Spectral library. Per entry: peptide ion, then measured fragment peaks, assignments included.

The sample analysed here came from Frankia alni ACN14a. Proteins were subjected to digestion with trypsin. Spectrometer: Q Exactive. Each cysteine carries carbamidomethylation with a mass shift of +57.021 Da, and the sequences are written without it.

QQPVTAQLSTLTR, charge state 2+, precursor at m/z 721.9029
#1 (101.071,12) = a1
#2 (110.072,13)
#3 (120.081,4)
#4 (128.082,10)
#5 (129.066,11)
#6 (129.103,5)
#7 (136.076,11)
#8 (146.092,29)
#9 (158.093,4) = y1-NH3
#10 (161.092,4) = int(ST-CO)
#11 (169.097,7)
#12 (169.134,32) = int(PV-CO)
#13 (171.077,4) = int(ST-H2O)
#14 (175.119,21) = y1
#15 (185.165,5)
#16 (187.144,7) = int(TL-CO)
#17 (189.086,2) = int(ST)
#18 (197.129,13) = int(PV)
#19 (211.120,17)
#20 (212.103,6)
#21 (213.159,4)
#22 (215.139,4) = int(TL)
#23 (232.141,14)
#24 (235.119,8)
#25 (235.144,5)
#26 (239.114,33) = b2-H2O
#27 (240.097,21) = b2-NH3
#28 (257.124,22) = b2
#29 (272.124,6)
#30 (272.171,4)
#31 (280.167,7) = int(PVT-H2O)
#32 (298.177,10) = int(PVT)
#33 (337.151,6) = b3-NH3
#34 (369.215,4) = int(PVTA)
#35 (408.225,4)
#36 (436.224,5) = b4-NH3
#37 (444.221,5)
#38 (490.298,5) = y4
#39 (545.279,7)
#40 (572.293,18)
#41 (577.333,10) = y5
#42 (584.842,5) = y11-H2O^2+
#43 (589.771,2)
#44 (590.282,5)
#45 (593.843,16) = y11^2+
#46 (670.392,6)
#47 (673.349,5)
#48 (690.417,12) = y6
#49 (704.380,10)
#50 (712.894,31) = p-H2O^2+
#51 (713.882,13)
#52 (757.397,18)
#53 (758.400,20)
#54 (818.474,18) = y7
#55 (828.443,11)
#56 (857.459,4)
#57 (889.511,23) = y8
#58 (990.559,45) = y9
#59 (1044.601,5)
#60 (1074.535,3)
#61 (1089.638,7)
#62 (1186.680,100) = y11
#63 (1261.624,5)
#64 (1262.629,5)
Chance of being right: 0.99

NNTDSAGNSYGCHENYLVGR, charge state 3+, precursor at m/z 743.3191
#1 (167.044,10)
#2 (170.055,8)
#3 (175.119,26) = y1
#4 (184.072,53)
#5 (195.040,26)
#6 (201.099,10) = a2
#7 (212.067,68) = b2-NH3
#8 (216.098,11) = int(NT)
#9 (217.082,11) = int(TD)
#10 (229.093,85) = b2
#11 (232.140,67) = y2
#12 (267.107,9) = int(HE)
#13 (268.095,9)
#14 (269.085,9)
#15 (272.172,11)
#16 (295.101,10)
#17 (296.087,11)
#18 (299.061,12)
#19 (313.113,20) = b3-NH3
#20 (330.140,18) = b3
#21 (331.209,33) = y3
#22 (410.126,8)
#23 (411.111,8)
#24 (428.142,12) = b4-NH3
#25 (444.294,31) = y4
#26 (480.130,8)
#27 (494.253,17) = y8^2+
#28 (574.262,9)
#29 (602.780,29) = y10^2+
#30 (607.354,18) = y5
#31 (661.284,11)
#32 (684.310,37) = y11^2+
#33 (685.299,9)
#34 (700.362,18)
#35 (721.399,43) = y6
#36 (727.827,48) = y12^2+
#37 (733.878,9)
#38 (734.383,10)
#39 (776.322,9)
#40 (784.849,21) = y13^2+
#41 (795.831,8)
#42 (804.854,19) = y14-NH3^2+
#43 (813.360,100) = y14^2+
#44 (840.369,17) = y15-NH3^2+
#45 (848.879,44) = y15^2+
#46 (850.441,47) = y7
#47 (883.385,11) = y16-H2O^2+
#48 (883.886,22) = y16-NH3^2+
#49 (892.394,59) = y16^2+
#50 (940.904,11) = y17-H2O^2+
#51 (941.398,25) = y17-NH3^2+
#52 (949.909,49) = y17^2+
#53 (959.461,9)
#54 (987.500,47) = y8
#55 (991.924,18) = y18-NH3^2+
#56 (1000.435,27) = y18^2+
#57 (1062.925,9)
#58 (1134.501,9)
#59 (1147.526,19) = y9
#60 (1148.563,12)
#61 (1204.553,80) = y10
#62 (1367.616,25) = y11
#63 (1454.639,20) = y12
#64 (1625.693,8)
Chance of being right: 0.99

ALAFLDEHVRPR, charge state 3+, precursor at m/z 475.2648
#1 (110.071,3) = H immonium
#2 (112.087,1) = R-NH3 immonium
#3 (120.081,14) = F immonium
#4 (133.043,2)
#5 (157.134,87) = a2
#6 (175.119,9) = y1
#7 (185.129,43) = b2
#8 (191.118,10) = int(AF-CO)
#9 (199.181,11)
#10 (211.145,1)
#11 (216.713,1)
#12 (219.113,9) = int(AF)
#13 (227.176,4)
#14 (232.075,1)
#15 (233.165,3) = int(FL-CO)
#16 (255.144,1) = y2-NH3
#17 (256.166,8) = b3
#18 (261.159,1) = int(FL)
#19 (272.172,9) = y2
#20 (280.111,1)
#21 (312.178,4)
#22 (324.189,3) = y5-NH3^2+
#23 (332.704,15) = y5^2+
#24 (388.219,4) = y6-H2O^2+
#25 (388.714,3) = y6-NH3^2+
#26 (397.225,36) = y6^2+
#27 (410.753,4)
#28 (411.250,7) = y3-NH3
#29 (428.273,2) = y3
#30 (446.221,4) = y7-NH3^2+
#31 (454.738,15) = y7^2+
#32 (502.766,5) = y8-NH3^2+
#33 (507.240,4)
#34 (510.315,3) = y4-NH3
#35 (511.280,32) = y8^2+
#36 (527.341,3) = y4
#37 (542.758,5)
#38 (576.303,5) = y9-NH3^2+
#39 (584.815,45) = y9^2+
#40 (590.318,2)
#41 (599.304,4)
#42 (611.327,4) = y10-H2O^2+
#43 (611.822,9) = y10-NH3^2+
#44 (620.333,100) = y10^2+
#45 (635.337,2)
#46 (647.372,3) = y5-NH3
#47 (664.396,2) = y5
#48 (676.871,4) = y11^2+
#49 (689.364,1)
#50 (706.380,4)
#51 (713.331,1)
#52 (723.452,3)
#53 (812.396,1)
#54 (853.447,4)
#55 (891.442,4) = y7-NH3
#56 (908.464,2) = y7
#57 (969.486,2)
#58 (1004.528,2) = y8-NH3
#59 (1013.469,2)
#60 (1083.562,2)
#61 (1084.531,1)
Chance of being right: 0.99

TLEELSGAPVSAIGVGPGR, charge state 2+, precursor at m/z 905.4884
#1 (129.103,6) = int(GV-CO)
#2 (157.097,4) = int(GV)
#3 (175.119,7) = y1
#4 (187.144,15) = a2
#5 (197.129,3) = b2-H2O
#6 (213.159,2)
#7 (214.118,2) = int(GVG)
#8 (214.155,2)
#9 (215.139,14) = b2
#10 (240.134,2) = int(LSG-H2O)
#11 (241.082,2) = int(EE-H2O)
#12 (243.134,5) = int(LE)
#13 (258.144,3) = int(LSG)
#14 (259.093,9) = int(EE)
#15 (285.156,14)
#16 (326.172,4) = b3-H2O
#17 (329.188,3)
#18 (344.182,9) = b3
#19 (354.169,3) = int(LEE-H2O)
#20 (362.206,4)
#21 (369.183,2)
#22 (372.177,10) = int(LEE)
#23 (386.215,15) = y4
#24 (398.241,5)
#25 (412.220,3)
#26 (455.214,6) = b4-H2O
#27 (473.224,11) = b4
#28 (485.281,3) = y5
#29 (491.246,4)
#30 (497.307,2)
#31 (524.236,2)
#32 (525.295,2)
#33 (541.270,3)
#34 (542.312,12) = y6
#35 (543.307,2)
#36 (558.311,2) = a5
#37 (568.300,3) = b5-H2O
#38 (586.311,2) = b5
#39 (599.260,3)
#40 (655.400,4)
#41 (670.303,5)
#42 (688.312,3)
#43 (691.359,2)
#44 (693.393,5)
#45 (712.358,2) = b7-H2O
#46 (726.429,4) = y8
#47 (765.379,2)
#48 (783.393,5) = b8-H2O
#49 (801.399,4) = b8
#50 (805.410,3)
#51 (813.459,10) = y9
#52 (912.524,2) = y10
#53 (965.430,5)
#54 (1009.580,100) = y11
#55 (1078.522,4)
#56 (1080.620,10) = y12
#57 (1137.639,33) = y13
#58 (1206.629,2)
#59 (1224.672,45) = y14
#60 (1268.627,4)
#61 (1337.757,11) = y15
#62 (1466.796,5) = y16
#63 (1467.782,2)
#64 (1595.843,2) = y17
Chance of being right: 0.99

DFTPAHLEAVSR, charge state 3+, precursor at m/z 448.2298
#1 (101.071,3)
#2 (104.053,3)
#3 (110.072,28) = H immonium
#4 (120.081,36) = F immonium
#5 (129.102,5)
#6 (130.066,6)
#7 (136.076,7)
#8 (141.102,4)
#9 (147.113,3)
#10 (158.092,3) = y1-NH3
#11 (159.076,3)
#12 (167.056,7)
#13 (168.057,3)
#14 (169.053,4)
#15 (171.113,8) = int(AV)
#16 (173.130,5)
#17 (175.087,13)
#18 (175.119,20) = y1
#19 (187.144,4)
#20 (190.086,4)
#21 (199.108,5) = int(TP)
#22 (209.104,8) = int(AH)
#23 (217.098,6)
#24 (217.136,4)
#25 (221.128,17)
#26 (223.064,3)
#27 (223.156,5) = int(HL-CO)
#28 (235.108,100) = a2
#29 (245.125,4) = y2-NH3
#30 (251.150,7) = int(HL)
#31 (262.151,5) = y2
#32 (263.103,15) = b2
#33 (306.156,7) = int(PAH)
#34 (318.146,4)
#35 (327.181,3) = y9^3+
#36 (344.018,5)
#37 (358.068,4)
#38 (360.029,13)
#39 (361.026,23)
#40 (361.216,3) = y3
#41 (362.027,48)
#42 (363.023,7)
#43 (406.225,42) = y7^2+
#44 (407.211,3)
#45 (412.837,9)
#46 (415.036,8)
#47 (419.503,3)
#48 (432.089,5)
#49 (432.256,19) = y4
#50 (441.743,11) = y8^2+
#51 (482.309,16)
#52 (490.270,29) = y9^2+
#53 (518.781,4)
#54 (540.794,14) = y10^2+
#55 (556.831,4)
#56 (561.299,33) = y5
#57 (610.316,3)
#58 (635.388,3)
#59 (648.309,6)
#60 (649.344,8)
#61 (674.383,33) = y6
#62 (709.438,3)
#63 (811.443,13) = y7
#64 (882.477,10) = y8
Chance of being right: 0.99